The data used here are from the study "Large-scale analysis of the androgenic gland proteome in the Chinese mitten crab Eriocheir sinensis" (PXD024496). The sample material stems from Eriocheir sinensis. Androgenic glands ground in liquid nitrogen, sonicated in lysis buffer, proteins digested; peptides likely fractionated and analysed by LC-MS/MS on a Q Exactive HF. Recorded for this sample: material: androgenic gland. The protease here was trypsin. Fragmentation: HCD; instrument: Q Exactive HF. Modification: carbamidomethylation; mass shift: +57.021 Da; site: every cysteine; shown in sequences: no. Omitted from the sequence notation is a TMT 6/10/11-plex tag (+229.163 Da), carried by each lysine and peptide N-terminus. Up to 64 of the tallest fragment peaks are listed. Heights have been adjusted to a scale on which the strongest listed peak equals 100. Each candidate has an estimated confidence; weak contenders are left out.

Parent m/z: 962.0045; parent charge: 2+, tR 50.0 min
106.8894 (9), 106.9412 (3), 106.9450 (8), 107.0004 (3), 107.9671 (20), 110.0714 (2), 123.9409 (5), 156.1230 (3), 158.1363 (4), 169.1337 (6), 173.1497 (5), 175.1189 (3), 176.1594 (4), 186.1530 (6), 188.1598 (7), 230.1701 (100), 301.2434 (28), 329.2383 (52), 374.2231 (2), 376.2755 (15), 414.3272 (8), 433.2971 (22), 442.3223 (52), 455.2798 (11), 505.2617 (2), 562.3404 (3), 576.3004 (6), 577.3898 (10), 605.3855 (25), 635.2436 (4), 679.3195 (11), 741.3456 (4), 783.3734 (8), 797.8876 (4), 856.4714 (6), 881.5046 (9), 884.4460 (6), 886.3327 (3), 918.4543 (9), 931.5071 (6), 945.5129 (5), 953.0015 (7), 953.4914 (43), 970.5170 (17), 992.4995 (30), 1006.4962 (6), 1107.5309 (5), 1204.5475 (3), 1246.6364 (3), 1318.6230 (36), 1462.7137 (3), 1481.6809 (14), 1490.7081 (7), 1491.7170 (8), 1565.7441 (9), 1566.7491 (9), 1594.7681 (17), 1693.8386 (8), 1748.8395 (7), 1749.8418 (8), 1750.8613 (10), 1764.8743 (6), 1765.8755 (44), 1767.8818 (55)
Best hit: VLYPNDNFFEGK with a sodium ion in place of a proton (+21.982 Da); the site is not settled (prob. 90%)
Protein match: Glycogen phosphorylase, muscle form (PYGM, P00489)
Location: 279-290
Peak labels: 376.28 (y1), 433.30 (y2), 562.34 (y3), 856.47 (y5), 970.52 (y6), 1107.53 (y7), 1318.62 (y9), 1481.68 (y10), 741.35 (y10^2), 1594.77 (y11), 797.89 (y11^2), 329.24 (b1), 442.32 (b2), 605.39 (b3), 953.49 (b6), 1490.71 (b10), 1204.55 (y8-NH3), 301.24 (a1), 414.33 (a2), 577.39 (a3), 1462.71 (a10), 953.00 (precursor-H2O^2), 230.17 (whole tag), 1491.72 (b10 iso1)